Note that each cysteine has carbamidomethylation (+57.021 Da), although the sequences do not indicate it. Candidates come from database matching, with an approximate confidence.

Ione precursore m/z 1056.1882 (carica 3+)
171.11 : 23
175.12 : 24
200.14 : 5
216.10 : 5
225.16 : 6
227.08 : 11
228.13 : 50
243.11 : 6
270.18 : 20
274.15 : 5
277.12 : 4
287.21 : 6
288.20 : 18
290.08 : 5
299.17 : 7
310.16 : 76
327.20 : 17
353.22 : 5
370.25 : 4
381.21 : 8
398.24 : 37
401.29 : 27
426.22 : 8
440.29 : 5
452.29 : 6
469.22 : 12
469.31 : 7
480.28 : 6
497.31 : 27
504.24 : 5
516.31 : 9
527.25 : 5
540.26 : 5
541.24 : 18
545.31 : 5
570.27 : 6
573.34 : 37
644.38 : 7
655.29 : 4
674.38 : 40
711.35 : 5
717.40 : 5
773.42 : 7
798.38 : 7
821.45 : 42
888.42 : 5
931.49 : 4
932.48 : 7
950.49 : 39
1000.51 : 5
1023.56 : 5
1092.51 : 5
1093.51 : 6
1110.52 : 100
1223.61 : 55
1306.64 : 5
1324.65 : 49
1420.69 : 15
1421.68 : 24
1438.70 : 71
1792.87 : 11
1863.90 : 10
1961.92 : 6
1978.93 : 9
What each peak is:
m/z 1110.52: y9
m/z 1438.70: y12
m/z 1223.61: y10
m/z 228.13: int. VQ
m/z 1324.65: y11
m/z 821.45: y7
m/z 674.38: y6
m/z 950.49: y8
m/z 573.34: y5
m/z 398.24: b4
m/z 401.29: y3
m/z 497.31: b5
m/z 1421.68: y12-NH3
m/z 175.12: y1
m/z 171.11: b2
m/z 270.18: b3
m/z 288.20: y2
m/z 541.24: int. DAK(+226.08)
m/z 327.20: int. VVQ
m/z 1420.69: y12-H2O
m/z 469.22: int. K(+226.08)N
m/z 1792.87: y13
m/z 1863.90: y14
m/z 1978.93: y15
m/z 516.31: y4
m/z 426.22: int. AK(+226.08)
m/z 381.21: b4-NH3
m/z 932.48: y8-H2O
m/z 469.31: a5
m/z 644.38: b6
m/z 773.42: b7
m/z 570.27: int. K(+226.08)NT
m/z 480.28: b5-NH3
m/z 1093.51: y9-H2O isotope
m/z 1961.92: y15-NH3
m/z 1306.64: y11-H2O
m/z 200.14: int. VQ-CO
m/z 888.42: y13-NH3^2
m/z 1092.51: y9-H2O
m/z 504.24: int. QVFE
m/z 290.08: int. CE
m/z 216.10: int. NT
m/z 1000.51: b10-H2O
m/z 540.26: int. AK(+226.08)N
m/z 655.29: int. DAK(+226.08)N
m/z 277.12: int. FE
m/z 931.49: b9
m/z 370.25: a4
Putative peptide: AVVQVFEGTSGIDAK(+226.08)NTLCEFTGDILR
Confidence: 0.90
PTMs: biotinylation on K15 | Calculated monoisotopic mass: 3165.5475 Da | Precursor error: -1.5 ppm | Intensity explained: 85% | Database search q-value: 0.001 | Measured neutral mass: 3165.543 Da

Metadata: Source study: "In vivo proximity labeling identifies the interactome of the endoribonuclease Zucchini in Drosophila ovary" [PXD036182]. Sample: Drosophila melanogaster. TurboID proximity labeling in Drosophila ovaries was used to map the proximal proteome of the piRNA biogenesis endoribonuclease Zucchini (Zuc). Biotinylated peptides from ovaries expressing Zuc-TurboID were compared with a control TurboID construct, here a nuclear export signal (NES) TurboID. Experimental condition: material: ovary; genotype: transgenic Zucchini-TurboID; treatment: bait: Zucchini-TurboID; extract: streptavidin-enriched biotinylated peptides. Digestion: trypsin. How were the spectra acquired? On Orbitrap Eclipse, using HCD.